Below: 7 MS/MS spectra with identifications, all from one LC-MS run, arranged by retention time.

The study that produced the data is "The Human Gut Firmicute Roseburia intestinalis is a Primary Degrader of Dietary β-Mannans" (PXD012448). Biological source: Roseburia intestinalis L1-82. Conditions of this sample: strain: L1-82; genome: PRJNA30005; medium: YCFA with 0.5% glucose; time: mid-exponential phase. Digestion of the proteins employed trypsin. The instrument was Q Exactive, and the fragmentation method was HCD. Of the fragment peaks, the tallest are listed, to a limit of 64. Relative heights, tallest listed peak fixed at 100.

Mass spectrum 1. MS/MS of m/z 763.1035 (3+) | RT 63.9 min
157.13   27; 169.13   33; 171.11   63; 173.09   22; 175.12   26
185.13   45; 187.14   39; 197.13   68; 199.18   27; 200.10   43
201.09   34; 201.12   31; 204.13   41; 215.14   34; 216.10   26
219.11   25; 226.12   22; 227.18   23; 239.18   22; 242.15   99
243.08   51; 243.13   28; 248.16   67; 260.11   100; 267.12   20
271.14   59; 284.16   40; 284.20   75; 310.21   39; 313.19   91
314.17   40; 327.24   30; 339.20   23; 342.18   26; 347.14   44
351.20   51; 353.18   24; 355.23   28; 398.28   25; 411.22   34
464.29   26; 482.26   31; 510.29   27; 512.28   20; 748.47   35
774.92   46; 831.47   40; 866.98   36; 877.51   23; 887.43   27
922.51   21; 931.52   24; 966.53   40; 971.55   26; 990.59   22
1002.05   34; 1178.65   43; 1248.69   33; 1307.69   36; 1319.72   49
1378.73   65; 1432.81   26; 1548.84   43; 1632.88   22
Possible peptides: {"IGIAAQALGIAEGALDRAIAYTK picked at isotope +1": "99%"}
Modified residues: none
Peaks accounted for:
157.13   27 unknown; 169.13   33 unknown; 171.11   63 b2; 173.09   22 unknown; 175.12   26 unknown
185.13   45 unknown; 187.14   39 unknown; 197.13   68 unknown; 199.18   27 unknown; 200.10   43 unknown
201.09   34 unknown; 201.12   31 unknown; 204.13   41 unknown; 215.14   34 unknown; 216.10   26 unknown
219.11   25 unknown; 226.12   22 unknown; 227.18   23 unknown; 239.18   22 unknown; 242.15   99 int(GIA)
243.08   51 unknown; 243.13   28 unknown; 248.16   67 y2; 260.11   100 unknown; 267.12   20 unknown
271.14   59 int(AAQ); 284.16   40 unknown; 284.20   75 b3; 310.21   39 unknown; 313.19   91 int(QAL)
314.17   40 int(IAE); 327.24   30 a4; 339.20   23 unknown; 342.18   26 int(AAQA); 347.14   44 unknown
351.20   51 unknown; 353.18   24 unknown; 355.23   28 b4; 398.28   25 unknown; 411.22   34 y3
464.29   26 unknown; 482.26   31 y4; 510.29   27 unknown; 512.28   20 unknown; 748.47   35 unknown
774.92   46 y15²⁺; 831.47   40 y16²⁺; 866.98   36 y17²⁺; 877.51   23 unknown; 887.43   27 unknown
922.51   21 y18-NH3²⁺; 931.52   24 unknown; 966.53   40 y19²⁺; 971.55   26 unknown; 990.59   22 unknown
1002.05   34 y20²⁺; 1178.65   43 y11; 1248.69   33 unknown; 1307.69   36 y12; 1319.72   49 unknown
1378.73   65 y13; 1432.81   26 unknown; 1548.84   43 y15; 1632.88   22 unknown

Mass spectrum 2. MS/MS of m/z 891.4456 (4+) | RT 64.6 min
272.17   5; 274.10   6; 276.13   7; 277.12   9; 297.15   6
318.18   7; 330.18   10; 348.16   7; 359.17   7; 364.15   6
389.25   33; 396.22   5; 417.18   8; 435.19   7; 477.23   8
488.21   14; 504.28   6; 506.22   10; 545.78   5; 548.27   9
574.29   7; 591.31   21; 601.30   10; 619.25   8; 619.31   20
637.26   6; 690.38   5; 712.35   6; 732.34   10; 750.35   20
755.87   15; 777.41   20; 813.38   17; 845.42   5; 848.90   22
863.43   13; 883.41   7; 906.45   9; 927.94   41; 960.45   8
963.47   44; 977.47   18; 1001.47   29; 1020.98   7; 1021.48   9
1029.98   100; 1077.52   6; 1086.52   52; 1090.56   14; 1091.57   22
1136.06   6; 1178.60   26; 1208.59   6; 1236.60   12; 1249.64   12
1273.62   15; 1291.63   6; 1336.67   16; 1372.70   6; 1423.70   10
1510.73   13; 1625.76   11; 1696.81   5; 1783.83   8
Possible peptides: {"LSFEAAMLNLGGSVLGFASADSSSASKGESVSDTIR picked at isotope +1": "99%"}
Modified residues: none
Peaks accounted for:
272.17   5 unknown; 274.10   6 int(SAD); 276.13   7 int(GFA); 277.12   9 int(FE); 297.15   6 unknown
318.18   7 int(LGF); 330.18   10 b3-H2O; 348.16   7 int(FEA); 359.17   7 int(MLN); 364.15   6 int(SFE)
389.25   33 y3; 396.22   5 unknown; 417.18   8 unknown; 435.19   7 int(SFEA); 477.23   8 b4
488.21   14 unknown; 504.28   6 y4; 506.22   10 unknown; 545.78   5 unknown; 548.27   9 b5
574.29   7 unknown; 591.31   21 y5; 601.30   10 b6-H2O; 619.25   8 unknown; 619.31   20 b6
637.26   6 unknown; 690.38   5 y6; 712.35   6 y14²⁺; 732.34   10 b7-H2O; 750.35   20 b7
755.87   15 y15²⁺; 777.41   20 y7; 813.38   17 y16²⁺; 845.42   5 b8-H2O; 848.90   22 y17²⁺
863.43   13 b8; 883.41   7 y18-H2O²⁺; 906.45   9 y8; 927.94   41 y19²⁺; 960.45   8 b9-NH3
963.47   44 y9; 977.47   18 b9; 1001.47   29 y20²⁺; 1020.98   7 y21-H2O²⁺; 1021.48   9 y21-H2O²⁺ isotope
1029.98   100 y21²⁺; 1077.52   6 y22-H2O²⁺; 1086.52   52 y22²⁺; 1090.56   14 b10; 1091.57   22 y10
1136.06   6 y23²⁺; 1178.60   26 y11; 1208.59   6 unknown; 1236.60   12 y26²⁺; 1249.64   12 y12
1273.62   15 b13-H2O; 1291.63   6 b13; 1336.67   16 y13; 1372.70   6 b14-H2O; 1423.70   10 y14
1510.73   13 y15; 1625.76   11 y16; 1696.81   5 y17; 1783.83   8 y18

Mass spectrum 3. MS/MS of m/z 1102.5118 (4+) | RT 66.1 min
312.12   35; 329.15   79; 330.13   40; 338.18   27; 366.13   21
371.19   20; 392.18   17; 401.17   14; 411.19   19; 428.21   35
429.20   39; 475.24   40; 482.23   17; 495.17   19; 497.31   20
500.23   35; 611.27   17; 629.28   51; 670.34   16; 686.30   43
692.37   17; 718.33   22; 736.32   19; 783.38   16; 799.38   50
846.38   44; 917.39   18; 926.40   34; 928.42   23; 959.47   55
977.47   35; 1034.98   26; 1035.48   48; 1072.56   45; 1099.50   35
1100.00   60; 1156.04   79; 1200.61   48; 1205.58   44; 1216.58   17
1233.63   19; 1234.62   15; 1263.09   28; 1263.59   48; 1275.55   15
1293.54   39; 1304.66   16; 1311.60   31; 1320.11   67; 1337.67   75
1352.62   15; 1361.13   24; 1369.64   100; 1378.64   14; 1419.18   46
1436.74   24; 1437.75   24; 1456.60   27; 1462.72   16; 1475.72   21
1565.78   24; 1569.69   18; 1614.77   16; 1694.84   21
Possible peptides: {"AVEEAEGIESYDYLVVNDVLEDC[Carbamidomethyl]VEEVHQIIQNEHYR picked at isotope +1": "99%"}
Modified residues: carbamidomethylation on C23
Peaks accounted for:
312.12   35 int(EEA-H2O); 329.15   79 int(VND); 330.13   40 int(EEA); 338.18   27 y2; 366.13   21 int(SYD)
371.19   20 int(AEGI); 392.18   17 unknown; 401.17   14 unknown; 411.19   19 b4-H2O; 428.21   35 int(VVND)
429.20   39 b4; 475.24   40 y3; 482.23   17 b5-H2O; 495.17   19 int(ESYD); 497.31   20 unknown
500.23   35 b5; 611.27   17 b6-H2O; 629.28   51 b6; 670.34   16 unknown; 686.30   43 b7
692.37   17 unknown; 718.33   22 y5; 736.32   19 unknown; 783.38   16 unknown; 799.38   50 b8
846.38   44 y6; 917.39   18 unknown; 926.40   34 unknown; 928.42   23 b9; 959.47   55 y7
977.47   35 y15²⁺; 1034.98   26 y16²⁺; 1035.48   48 y16²⁺ isotope; 1072.56   45 y8; 1099.50   35 y17²⁺
1100.00   60 y17²⁺ isotope; 1156.04   79 y18²⁺; 1200.61   48 y9; 1205.58   44 y19²⁺; 1216.58   17 unknown
1233.63   19 unknown; 1234.62   15 unknown; 1263.09   28 y20²⁺; 1263.59   48 y20²⁺ isotope; 1275.55   15 unknown
1293.54   39 b12; 1304.66   16 unknown; 1311.60   31 y21-NH3²⁺; 1320.11   67 y21²⁺; 1337.67   75 y10
1352.62   15 unknown; 1361.13   24 y22-NH3²⁺; 1369.64   100 y22²⁺; 1378.64   14 unknown; 1419.18   46 y23²⁺
1436.74   24 y11; 1437.75   24 y11 isotope; 1456.60   27 b13; 1462.72   16 unknown; 1475.72   21 y24²⁺
1565.78   24 y12; 1569.69   18 b14; 1614.77   16 y26²⁺; 1694.84   21 y13

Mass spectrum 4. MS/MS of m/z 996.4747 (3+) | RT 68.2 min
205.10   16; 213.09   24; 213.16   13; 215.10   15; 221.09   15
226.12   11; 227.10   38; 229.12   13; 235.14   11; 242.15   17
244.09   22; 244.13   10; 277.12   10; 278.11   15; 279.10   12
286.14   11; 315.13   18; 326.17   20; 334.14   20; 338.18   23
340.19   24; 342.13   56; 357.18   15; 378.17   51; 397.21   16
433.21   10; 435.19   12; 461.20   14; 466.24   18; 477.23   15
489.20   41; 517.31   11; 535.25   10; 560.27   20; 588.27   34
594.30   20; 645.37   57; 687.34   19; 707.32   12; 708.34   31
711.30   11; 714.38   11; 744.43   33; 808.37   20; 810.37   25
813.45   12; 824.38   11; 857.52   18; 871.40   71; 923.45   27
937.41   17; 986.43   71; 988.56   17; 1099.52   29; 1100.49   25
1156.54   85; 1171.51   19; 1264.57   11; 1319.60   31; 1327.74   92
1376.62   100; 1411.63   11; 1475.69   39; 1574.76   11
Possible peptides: {"VDYVGFEIPDEFVVGYGLDYNQQYR picked at isotope +2": "99%"}
Modified residues: none
Peaks accounted for:
205.10   16 int(GF); 213.09   24 int(PD); 213.16   13 unknown; 215.10   15 b2; 221.09   15 int(GY)
226.12   11 unknown; 227.10   38 unknown; 229.12   13 int(LD); 235.14   11 unknown; 242.15   17 unknown
244.09   22 unknown; 244.13   10 unknown; 277.12   10 int(FE); 278.11   15 int(YN); 279.10   12 int(DY)
286.14   11 int(GLD); 315.13   18 unknown; 326.17   20 int(IPD); 334.14   20 int(GFE); 338.18   23 y2
340.19   24 int(EIP); 342.13   56 int(PDE); 357.18   15 unknown; 378.17   51 b3; 397.21   16 unknown
433.21   10 int(VGFE); 435.19   12 int(DYVG); 461.20   14 unknown; 466.24   18 y3; 477.23   15 b4
489.20   41 int(PDEF); 517.31   11 unknown; 535.25   10 unknown; 560.27   20 unknown; 588.27   34 int(PDEFV)
594.30   20 y4; 645.37   57 unknown; 687.34   19 int(PDEFVV); 707.32   12 unknown; 708.34   31 y5
711.30   11 unknown; 714.38   11 unknown; 744.43   33 unknown; 808.37   20 unknown; 810.37   25 b7
813.45   12 unknown; 824.38   11 unknown; 857.52   18 unknown; 871.40   71 y6; 923.45   27 b8
937.41   17 unknown; 986.43   71 y7; 988.56   17 unknown; 1099.52   29 y8; 1100.49   25 unknown
1156.54   85 y9; 1171.51   19 unknown; 1264.57   11 b11; 1319.60   31 y10; 1327.74   92 unknown
1376.62   100 y11; 1411.63   11 b12; 1475.69   39 y12; 1574.76   11 y13

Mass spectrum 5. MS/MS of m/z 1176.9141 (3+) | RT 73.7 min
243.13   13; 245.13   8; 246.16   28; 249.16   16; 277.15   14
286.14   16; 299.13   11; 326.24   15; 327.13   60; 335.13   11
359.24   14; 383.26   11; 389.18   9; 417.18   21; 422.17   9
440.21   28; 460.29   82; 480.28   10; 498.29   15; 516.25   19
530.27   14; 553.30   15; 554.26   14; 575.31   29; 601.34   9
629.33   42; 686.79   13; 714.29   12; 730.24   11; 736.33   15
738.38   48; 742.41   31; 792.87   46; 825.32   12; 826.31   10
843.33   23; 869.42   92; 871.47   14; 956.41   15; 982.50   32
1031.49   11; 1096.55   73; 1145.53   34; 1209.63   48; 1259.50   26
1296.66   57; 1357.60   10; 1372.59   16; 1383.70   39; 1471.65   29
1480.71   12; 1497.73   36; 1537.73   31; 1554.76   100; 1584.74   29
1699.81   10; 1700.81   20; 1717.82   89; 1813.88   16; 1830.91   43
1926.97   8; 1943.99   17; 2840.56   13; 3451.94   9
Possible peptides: {"VLIGDMIEC[Carbamidomethyl]NPDNIIIYGNSSLNIMYDTIAR picked at isotope +1": "99%"}
Modified residues: carbamidomethylation on C9
Peaks accounted for:
243.13   13 int(IE); 245.13   8 int(MI); 246.16   28 y2; 249.16   16 int(IY-CO); 277.15   14 int(IY)
286.14   16 int(IGD); 299.13   11 unknown; 326.24   15 b3; 327.13   60 int(NPD); 335.13   11 int(YGN)
359.24   14 y3; 383.26   11 b4; 389.18   9 unknown; 417.18   21 int(IGDM); 422.17   9 int(YGNS)
440.21   28 int(PDNI); 460.29   82 y4; 480.28   10 b5-H2O; 498.29   15 b5; 516.25   19 unknown
530.27   14 unknown; 553.30   15 int(PDNII); 554.26   14 unknown; 575.31   29 y5; 601.34   9 a6
629.33   42 b6; 686.79   13 unknown; 714.29   12 unknown; 730.24   11 unknown; 736.33   15 unknown
738.38   48 y6; 742.41   31 b7; 792.87   46 unknown; 825.32   12 unknown; 826.31   10 unknown
843.33   23 unknown; 869.42   92 y7; 871.47   14 b8; 956.41   15 unknown; 982.50   32 y8
1031.49   11 b9; 1096.55   73 y9; 1145.53   34 b10; 1209.63   48 y10; 1259.50   26 unknown
1296.66   57 y11; 1357.60   10 b12; 1372.59   16 unknown; 1383.70   39 y12; 1471.65   29 b13
1480.71   12 y13-NH3; 1497.73   36 y13; 1537.73   31 y14-NH3; 1554.76   100 y14; 1584.74   29 b14
1699.81   10 y15-H2O; 1700.81   20 y15-H2O isotope; 1717.82   89 y15; 1813.88   16 y16-NH3; 1830.91   43 y16
1926.97   8 y17-NH3; 1943.99   17 y17; 2840.56   13 unknown; 3451.94   9 unknown

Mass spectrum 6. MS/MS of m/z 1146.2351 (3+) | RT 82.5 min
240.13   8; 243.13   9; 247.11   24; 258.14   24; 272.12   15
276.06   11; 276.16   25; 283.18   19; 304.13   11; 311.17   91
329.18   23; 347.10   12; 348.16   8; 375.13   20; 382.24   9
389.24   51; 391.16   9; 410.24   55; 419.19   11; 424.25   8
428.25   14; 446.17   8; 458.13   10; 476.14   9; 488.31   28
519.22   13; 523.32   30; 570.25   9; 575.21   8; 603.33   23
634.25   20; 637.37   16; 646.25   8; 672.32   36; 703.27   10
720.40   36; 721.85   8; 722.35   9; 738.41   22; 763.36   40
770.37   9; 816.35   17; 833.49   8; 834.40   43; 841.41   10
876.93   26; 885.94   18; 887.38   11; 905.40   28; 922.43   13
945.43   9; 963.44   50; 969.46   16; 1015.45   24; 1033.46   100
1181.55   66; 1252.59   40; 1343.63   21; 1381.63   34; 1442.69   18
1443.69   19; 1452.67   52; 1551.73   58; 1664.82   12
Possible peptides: {"M[Oxidation]VGSQDSIAQPNVVLNTIVAEAFAEAC[Carbamidomethyl]DVLEK picked at isotope +2": "98%"}
Modified residues: oxidation on M1 and carbamidomethylation on C27
Peaks accounted for:
240.13   8 b3-CH4SO; 243.13   9 int(LE); 247.11   24 b2; 258.14   24 y2-H2O; 272.12   15 int(AEA)
276.06   11 int(C[Carbamidomethyl]D); 276.16   25 y2; 283.18   19 unknown; 304.13   11 b3; 311.17   91 int(PNV)
329.18   23 int(LNT); 347.10   12 int(AC[Carbamidomethyl]D); 348.16   8 int(EAF); 375.13   20 int(C[Carbamidomethyl]DV); 382.24   9 unknown
389.24   51 y3; 391.16   9 b4; 410.24   55 int(IAQP); 419.19   11 int(AEAF); 424.25   8 unknown
428.25   14 int(VLNT); 446.17   8 int(AC[Carbamidomethyl]DV); 458.13   10 unknown; 476.14   9 int(EAC[Carbamidomethyl]D); 488.31   28 y4
519.22   13 b5; 523.32   30 int(PNVVL); 570.25   9 b6-CH4SO; 575.21   8 unknown; 603.33   23 y5
634.25   20 b6; 637.37   16 int(PNVVLN); 646.25   8 unknown; 672.32   36 unknown; 703.27   10 b7-H2O
720.40   36 unknown; 721.85   8 unknown; 722.35   9 unknown; 738.41   22 unknown; 763.36   40 y6
770.37   9 b8-CH4SO; 816.35   17 b8-H2O; 833.49   8 unknown; 834.40   43 y7; 841.41   10 b9-CH4SO
876.93   26 unknown; 885.94   18 unknown; 887.38   11 b9-H2O; 905.40   28 b9; 922.43   13 unknown
945.43   9 y8-H2O; 963.44   50 y8; 969.46   16 b10-CH4SO; 1015.45   24 b10-H2O; 1033.46   100 b10
1181.55   66 y10; 1252.59   40 y11; 1343.63   21 b13; 1381.63   34 y12; 1442.69   18 b14
1443.69   19 b14 isotope; 1452.67   52 y13; 1551.73   58 y14; 1664.82   12 y15

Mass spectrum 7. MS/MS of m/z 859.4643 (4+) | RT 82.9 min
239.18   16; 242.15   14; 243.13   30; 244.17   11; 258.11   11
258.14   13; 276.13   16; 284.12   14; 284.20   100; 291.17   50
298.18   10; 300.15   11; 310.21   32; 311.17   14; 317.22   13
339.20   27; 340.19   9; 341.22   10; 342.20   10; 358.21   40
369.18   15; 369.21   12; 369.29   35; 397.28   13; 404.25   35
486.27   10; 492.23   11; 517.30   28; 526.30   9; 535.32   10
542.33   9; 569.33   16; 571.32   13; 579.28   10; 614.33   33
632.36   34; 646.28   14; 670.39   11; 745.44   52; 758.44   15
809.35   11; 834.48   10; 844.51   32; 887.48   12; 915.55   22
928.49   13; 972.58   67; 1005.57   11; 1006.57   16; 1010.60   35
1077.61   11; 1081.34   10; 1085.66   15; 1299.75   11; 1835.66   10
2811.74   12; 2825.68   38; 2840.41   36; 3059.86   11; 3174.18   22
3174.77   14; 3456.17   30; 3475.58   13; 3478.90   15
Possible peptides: {"LGLIPLQFQPGESFQYGTSADVLGAVIEVISGK picked at isotope +1": "85%"}
Modified residues: none
Peaks accounted for:
239.18   16 unknown; 242.15   14 int(LGA); 243.13   30 unknown; 244.17   11 unknown; 258.11   11 unknown
258.14   13 int(ISG); 276.13   16 unknown; 284.12   14 int(PGE); 284.20   100 b3; 291.17   50 y3
298.18   10 unknown; 300.15   11 unknown; 310.21   32 unknown; 311.17   14 unknown; 317.22   13 unknown
339.20   27 int(PLQ); 340.19   9 unknown; 341.22   10 int(VLGA); 342.20   10 int(VIE); 358.21   40 unknown
369.18   15 unknown; 369.21   12 unknown; 369.29   35 a4; 397.28   13 b4; 404.25   35 y4
486.27   10 int(PLQF); 492.23   11 unknown; 517.30   28 unknown; 526.30   9 unknown; 535.32   10 unknown
542.33   9 unknown; 569.33   16 unknown; 571.32   13 unknown; 579.28   10 unknown; 614.33   33 int(PLQFQ)
632.36   34 y6; 646.28   14 int(PGESFQ); 670.39   11 unknown; 745.44   52 y7; 758.44   15 unknown
809.35   11 unknown; 834.48   10 unknown; 844.51   32 y8; 887.48   12 unknown; 915.55   22 y9
928.49   13 unknown; 972.58   67 y10; 1005.57   11 unknown; 1006.57   16 unknown; 1010.60   35 b9
1077.61   11 unknown; 1081.34   10 unknown; 1085.66   15 y11; 1299.75   11 y13; 1835.66   10 unknown
2811.74   12 unknown; 2825.68   38 unknown; 2840.41   36 unknown; 3059.86   11 unknown; 3174.18   22 unknown
3174.77   14 unknown; 3456.17   30 unknown; 3475.58   13 unknown; 3478.90   15 unknown